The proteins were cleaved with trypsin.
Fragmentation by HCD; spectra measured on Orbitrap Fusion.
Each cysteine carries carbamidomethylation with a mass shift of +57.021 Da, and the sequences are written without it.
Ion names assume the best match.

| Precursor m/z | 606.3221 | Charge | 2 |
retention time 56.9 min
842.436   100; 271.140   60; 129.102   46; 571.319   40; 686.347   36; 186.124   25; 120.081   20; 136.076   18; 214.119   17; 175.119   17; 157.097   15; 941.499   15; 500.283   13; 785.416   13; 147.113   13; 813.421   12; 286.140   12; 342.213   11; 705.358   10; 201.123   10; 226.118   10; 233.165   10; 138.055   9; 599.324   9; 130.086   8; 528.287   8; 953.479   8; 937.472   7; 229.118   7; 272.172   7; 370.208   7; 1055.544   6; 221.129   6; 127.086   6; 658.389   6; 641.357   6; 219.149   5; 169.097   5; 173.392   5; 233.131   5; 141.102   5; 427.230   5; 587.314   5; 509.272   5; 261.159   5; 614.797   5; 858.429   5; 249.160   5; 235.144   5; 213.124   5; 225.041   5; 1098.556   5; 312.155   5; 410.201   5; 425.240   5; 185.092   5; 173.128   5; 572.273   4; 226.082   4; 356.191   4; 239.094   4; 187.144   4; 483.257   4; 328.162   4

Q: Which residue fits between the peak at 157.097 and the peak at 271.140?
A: Delta = 114.043; match: asparagine (N) (residue mass 114.043).

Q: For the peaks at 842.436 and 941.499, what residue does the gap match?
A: For a gap of 99.063, the match is valine (V), with residue mass 99.068.

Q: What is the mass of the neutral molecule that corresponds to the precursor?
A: M = (m/z − 1.00728) × 2 = 1210.630 Da.

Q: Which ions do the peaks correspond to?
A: 175.119 y1; 500.283 y4; 571.319 y5; 686.347 y6; 785.416 y7; 842.436 y8; 941.499 y9; 1055.544 y10; 157.097 b2; 271.140 b3; 370.208 b4; 427.230 b5; 483.257 y4-17; 410.201 b5-17; 509.272 b6-17; 129.102 a2; 342.213 a4; 141.102 internal AP-28; 169.097 internal AP; 186.124 internal VN-28; 201.123 internal VE-28; 214.119 internal VN; 229.118 internal VE; 286.140 internal VDA

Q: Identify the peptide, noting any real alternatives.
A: GVNVGVDAPVER
Probability: 99%

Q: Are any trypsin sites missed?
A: The peptide contains none.

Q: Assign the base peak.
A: m/z 842.436 is due to y8, that is, the last 8 residues (GVDAPVER), charge 1+.

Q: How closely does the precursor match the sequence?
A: Error in ppm: -0.8 (calculated m/z 606.3226).

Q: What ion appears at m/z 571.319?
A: The peak at m/z 571.319 belongs to y5, i.e. the last 5 residues (APVER), charge 1+.